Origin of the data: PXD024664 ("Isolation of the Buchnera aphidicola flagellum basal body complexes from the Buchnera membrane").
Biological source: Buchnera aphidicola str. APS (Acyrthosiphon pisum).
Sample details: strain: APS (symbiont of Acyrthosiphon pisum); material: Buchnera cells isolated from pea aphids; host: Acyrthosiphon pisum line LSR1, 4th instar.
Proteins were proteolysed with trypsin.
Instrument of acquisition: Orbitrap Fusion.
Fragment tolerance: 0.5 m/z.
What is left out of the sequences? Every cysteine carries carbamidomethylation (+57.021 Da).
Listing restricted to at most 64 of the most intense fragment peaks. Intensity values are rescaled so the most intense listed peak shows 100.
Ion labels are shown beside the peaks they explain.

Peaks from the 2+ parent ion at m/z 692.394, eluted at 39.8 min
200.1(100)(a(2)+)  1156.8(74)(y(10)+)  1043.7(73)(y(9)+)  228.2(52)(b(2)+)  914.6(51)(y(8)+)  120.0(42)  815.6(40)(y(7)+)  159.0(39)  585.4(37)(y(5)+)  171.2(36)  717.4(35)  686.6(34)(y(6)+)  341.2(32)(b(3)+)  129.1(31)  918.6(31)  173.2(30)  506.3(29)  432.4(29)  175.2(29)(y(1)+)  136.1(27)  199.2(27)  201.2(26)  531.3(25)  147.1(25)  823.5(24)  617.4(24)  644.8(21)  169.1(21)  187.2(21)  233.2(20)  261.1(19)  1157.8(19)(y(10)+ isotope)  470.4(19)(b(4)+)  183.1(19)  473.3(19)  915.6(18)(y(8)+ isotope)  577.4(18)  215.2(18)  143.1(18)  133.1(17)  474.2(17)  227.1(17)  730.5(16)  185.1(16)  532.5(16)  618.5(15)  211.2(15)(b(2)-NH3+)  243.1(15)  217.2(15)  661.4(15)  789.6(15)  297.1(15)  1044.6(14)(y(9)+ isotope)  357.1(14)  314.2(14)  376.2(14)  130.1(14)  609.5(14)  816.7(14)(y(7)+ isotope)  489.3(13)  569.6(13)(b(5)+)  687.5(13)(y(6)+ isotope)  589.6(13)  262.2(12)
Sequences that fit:
#1 NILEVETPILSR [0.99]
Modified residues: none
Formula: C61H106N16O20
Calculated monoisotopic mass: 1382.7769 Da
Bonds covered: 7 of 11
Source protein: Elongation factor P--(R)-beta-lysine ligase (epmA, P57642)
Protein positions: 33-44
Precursor neutral mass: 1382.773 Da